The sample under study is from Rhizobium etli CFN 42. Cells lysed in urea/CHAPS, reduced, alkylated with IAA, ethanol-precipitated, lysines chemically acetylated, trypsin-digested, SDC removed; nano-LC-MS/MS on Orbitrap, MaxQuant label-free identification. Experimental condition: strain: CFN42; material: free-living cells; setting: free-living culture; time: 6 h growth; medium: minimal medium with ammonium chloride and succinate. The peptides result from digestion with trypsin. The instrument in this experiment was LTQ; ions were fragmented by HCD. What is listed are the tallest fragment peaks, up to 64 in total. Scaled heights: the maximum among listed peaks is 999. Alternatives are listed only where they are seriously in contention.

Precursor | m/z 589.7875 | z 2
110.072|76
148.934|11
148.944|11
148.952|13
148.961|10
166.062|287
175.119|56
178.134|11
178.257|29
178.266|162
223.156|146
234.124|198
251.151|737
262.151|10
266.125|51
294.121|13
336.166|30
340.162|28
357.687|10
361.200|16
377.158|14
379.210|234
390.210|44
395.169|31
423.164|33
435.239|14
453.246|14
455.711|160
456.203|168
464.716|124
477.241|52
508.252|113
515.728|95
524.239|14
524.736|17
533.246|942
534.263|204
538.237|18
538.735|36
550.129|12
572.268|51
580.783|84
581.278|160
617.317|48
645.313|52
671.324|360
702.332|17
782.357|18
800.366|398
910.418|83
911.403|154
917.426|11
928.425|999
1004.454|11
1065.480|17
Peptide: IHQEHGSGASR (very strong)
Molecular formula: C47H75N19O17
Precursor error: +1.4 ppm
From protein: DNA resolvase protein (RHE_PD00005, Q8KKT2)
Position in protein: 60-70
Observed mass: 1177.560 Da
Assigned peaks: 110.07 = imm(H), 175.12 = y(1), 223.16 = a(2), 251.15 = b(2), 262.15 = y(2), 266.13 = internal-HQ, 336.17 = y(7)^2, 361.20 = b(3)-H2O, 377.16 = internal-HQE-H2O, 379.21 = b(3), 390.21 = y(4), 395.17 = internal-HQE, 455.71 = y(9)-H2O^2, 456.20 = y(9)-NH3^2, 464.72 = y(9)^2, 477.24 = y(5), 508.25 = b(4), 524.24 = y(10)-H2O^2, 524.74 = y(10)-NH3^2, 533.25 = y(10)^2, 534.26 = y(6), 580.78 = parent-H2O^2, 581.28 = parent-NH3^2, 617.32 = a(5), 645.31 = b(5), 671.32 = y(7), 702.33 = b(6), 782.36 = y(8)-H2O, 800.37 = y(8), 910.42 = y(9)-H2O, 911.40 = y(9)-NH3, 917.43 = b(9), 928.43 = y(9), 1004.45 = b(10), 1065.48 = y(10)